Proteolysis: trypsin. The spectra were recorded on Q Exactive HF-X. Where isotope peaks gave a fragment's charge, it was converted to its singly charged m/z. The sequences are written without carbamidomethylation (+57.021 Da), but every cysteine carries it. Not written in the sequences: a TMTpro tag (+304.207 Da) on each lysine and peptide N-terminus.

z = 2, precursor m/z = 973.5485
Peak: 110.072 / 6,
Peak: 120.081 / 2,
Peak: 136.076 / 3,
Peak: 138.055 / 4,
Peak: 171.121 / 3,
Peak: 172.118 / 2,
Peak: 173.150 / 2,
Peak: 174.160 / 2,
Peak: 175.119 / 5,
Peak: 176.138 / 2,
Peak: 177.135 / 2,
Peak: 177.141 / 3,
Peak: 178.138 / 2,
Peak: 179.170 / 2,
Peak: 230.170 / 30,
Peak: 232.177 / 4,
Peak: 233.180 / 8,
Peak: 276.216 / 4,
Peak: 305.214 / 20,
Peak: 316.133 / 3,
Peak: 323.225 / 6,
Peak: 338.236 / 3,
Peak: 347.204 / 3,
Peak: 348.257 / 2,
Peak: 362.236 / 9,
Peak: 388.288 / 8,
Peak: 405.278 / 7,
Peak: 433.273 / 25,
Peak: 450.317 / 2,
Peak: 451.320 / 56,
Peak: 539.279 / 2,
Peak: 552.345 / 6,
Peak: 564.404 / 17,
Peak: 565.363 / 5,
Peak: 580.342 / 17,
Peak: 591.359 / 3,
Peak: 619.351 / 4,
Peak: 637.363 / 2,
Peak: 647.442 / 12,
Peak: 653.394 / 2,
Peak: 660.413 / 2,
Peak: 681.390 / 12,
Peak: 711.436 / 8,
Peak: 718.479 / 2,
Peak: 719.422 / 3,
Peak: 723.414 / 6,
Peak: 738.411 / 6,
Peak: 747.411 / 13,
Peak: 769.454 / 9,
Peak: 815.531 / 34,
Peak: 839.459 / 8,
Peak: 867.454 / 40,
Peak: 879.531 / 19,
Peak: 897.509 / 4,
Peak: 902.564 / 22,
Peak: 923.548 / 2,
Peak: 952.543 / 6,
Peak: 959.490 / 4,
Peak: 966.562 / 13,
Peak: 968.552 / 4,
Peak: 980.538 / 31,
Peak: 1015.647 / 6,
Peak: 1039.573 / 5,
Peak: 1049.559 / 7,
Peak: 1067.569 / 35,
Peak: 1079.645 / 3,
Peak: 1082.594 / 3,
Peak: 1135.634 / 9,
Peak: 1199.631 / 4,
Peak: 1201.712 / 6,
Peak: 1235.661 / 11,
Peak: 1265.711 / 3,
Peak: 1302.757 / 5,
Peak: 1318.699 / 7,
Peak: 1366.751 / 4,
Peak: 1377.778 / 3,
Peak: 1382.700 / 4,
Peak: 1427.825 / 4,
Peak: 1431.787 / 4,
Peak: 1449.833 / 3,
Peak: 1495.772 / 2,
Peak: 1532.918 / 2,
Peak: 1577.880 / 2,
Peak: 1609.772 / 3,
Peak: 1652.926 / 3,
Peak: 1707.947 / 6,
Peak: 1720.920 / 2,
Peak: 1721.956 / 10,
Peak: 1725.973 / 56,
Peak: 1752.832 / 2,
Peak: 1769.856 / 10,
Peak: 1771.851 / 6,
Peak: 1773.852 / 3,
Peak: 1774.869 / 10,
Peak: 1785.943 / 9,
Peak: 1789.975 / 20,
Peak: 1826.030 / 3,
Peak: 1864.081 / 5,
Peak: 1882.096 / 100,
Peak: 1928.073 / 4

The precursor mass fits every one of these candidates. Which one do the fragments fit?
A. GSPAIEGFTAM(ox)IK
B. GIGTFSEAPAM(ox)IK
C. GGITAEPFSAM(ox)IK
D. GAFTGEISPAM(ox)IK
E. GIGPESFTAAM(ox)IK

Candidate D. Tally of matched b and y ions: 7 for A, 9 for B, 7 for C, 19 for D and 7 for E.

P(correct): 0.99
Peak annotations: 451.32 [y1]; 564.40 [y2]; 711.44 [y3]; 879.53 [y5]; 966.56 [y6]; 1079.65 [y7]; 1265.71 [y9]; 1366.75 [y10]; 362.24 [b1]; 433.27 [b2]; 580.34 [b3]; 681.39 [b4]; 738.41 [b5]; 867.45 [b6]; 980.54 [b7]; 1067.57 [b8]; 1235.66 [b10]; 1382.70 [b11]; 1495.77 [b12]; 647.44 [y3-CH4SO]; 718.48 [y4-CH4SO]; 815.53 [y5-CH4SO]; 902.56 [y6-CH4SO]; 1015.65 [y7-CH4SO]; 1201.71 [y9-CH4SO]; 1302.76 [y10-CH4SO]; 1449.83 [y11-CH4SO]; 1049.56 [b8-H2O]; 1318.70 [b11-CH4SO]; 1431.79 [b12-CH4SO]; 405.28 [a2]; 552.35 [a3]; 653.39 [a4]; 839.46 [a6]; 952.54 [a7]; 1039.57 [a8]; 316.13 [PAM(ox) internal]; 120.08 [Imm-F]; 305.21 [whole tag]